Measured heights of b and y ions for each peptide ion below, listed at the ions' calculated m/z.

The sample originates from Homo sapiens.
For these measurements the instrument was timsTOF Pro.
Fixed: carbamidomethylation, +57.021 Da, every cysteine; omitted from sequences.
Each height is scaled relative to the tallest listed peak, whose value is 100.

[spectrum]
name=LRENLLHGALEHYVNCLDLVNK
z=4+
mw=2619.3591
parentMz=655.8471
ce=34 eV
MZ,Intensity,assignment
739.446,100,b6
626.362,92,b5
623.849,86,b11++
513.278,76,b4
880.466,61,b15++
701.419,60,y6
861.450,60,y7
692.378,57,b12++
467.267,52,b8++
823.444,51,b14++
502.785,50,b9++
844.427,46,y14++
360.224,46,y3
559.327,41,b10++
537.784,41,y9++
1074.536,41,b18++
975.493,40,y8
1017.023,38,b17++
473.308,32,y4
270.192,31,b2
773.910,28,b13++
808.909,28,y13++
872.938,28,y15++
588.335,27,y5
438.756,27,b7++
876.505,26,b7
1117.648,24,b10
261.156,23,y2
619.316,22,y10++
1004.564,22,b9
933.526,21,b8
1131.078,20,b19++
941.467,16,y16++
1246.690,12,b11
1074.561,12,y9

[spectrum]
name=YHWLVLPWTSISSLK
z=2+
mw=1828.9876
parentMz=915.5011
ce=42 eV
MZ,Intensity,assignment
600.293,100,b4
301.130,80,b2
487.209,58,b3
812.445,53,b6
434.261,52,y4
699.361,51,b5
1018.557,39,y9
735.425,37,y7
1131.641,34,y10
909.498,34,b7
921.504,24,y8
1230.709,17,y11
1529.873,7,y13

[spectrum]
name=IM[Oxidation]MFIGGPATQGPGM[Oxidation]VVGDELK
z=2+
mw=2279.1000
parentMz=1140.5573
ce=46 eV
MZ,Intensity,assignment
389.239,100,y3
561.288,91,y5
504.266,87,y4
652.320,81,b5
539.236,64,b4
261.127,48,b2
934.453,42,b9
660.356,38,y6
1060.534,38,y10
1117.556,38,y11
906.460,34,y8
963.482,34,y9
1245.614,26,y12
392.167,26,b3
766.363,26,b7
1163.559,24,b11
1628.795,22,y17
759.425,20,y7
1220.580,20,b12
1514.752,20,y15
1571.773,9,y16
1035.500,8,b10

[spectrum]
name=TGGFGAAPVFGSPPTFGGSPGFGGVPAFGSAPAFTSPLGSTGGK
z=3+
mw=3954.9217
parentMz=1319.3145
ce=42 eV
MZ,Intensity,assignment
716.394,100,y8
645.838,93,y14++
1599.780,92,y35++
610.320,84,y13++
982.000,82,y22++
491.225,79,b6
562.262,73,b7
905.452,73,b10
953.489,69,y21++
904.473,66,y10
803.426,64,y9
1146.558,64,b13
758.383,63,b9
875.444,62,y19++
791.399,61,y17++
1132.571,60,y25++
962.473,56,b11
1233.108,56,y28++
1219.632,51,y13
1049.505,37,b12
1692.802,29,b19
1697.841,26,y37++
1055.534,25,y23++
506.257,12,y6

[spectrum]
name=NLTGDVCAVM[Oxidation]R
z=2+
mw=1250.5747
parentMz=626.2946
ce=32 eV
MZ,Intensity,assignment
1024.455,100,y9
652.291,81,y5
751.359,35,y6
600.299,34,b6
492.260,32,y4
228.134,27,b2
322.154,24,y2
831.367,21,b8
923.407,19,y8
501.230,18,b5
421.223,16,y3
866.386,14,y7
329.182,11,b3
760.329,9,b7

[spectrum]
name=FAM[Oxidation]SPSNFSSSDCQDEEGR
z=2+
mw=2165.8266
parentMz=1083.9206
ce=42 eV
MZ,Intensity,assignment
1008.369,100,y8
1095.401,78,y9
232.140,73,y2
751.308,61,b7
898.376,61,b8
605.253,59,y5
366.148,54,b3
985.408,54,b9
361.183,39,y3
1182.433,39,y10
1269.465,27,y11
733.311,15,y6
1562.589,14,b14
1159.472,13,b11
1416.533,13,y12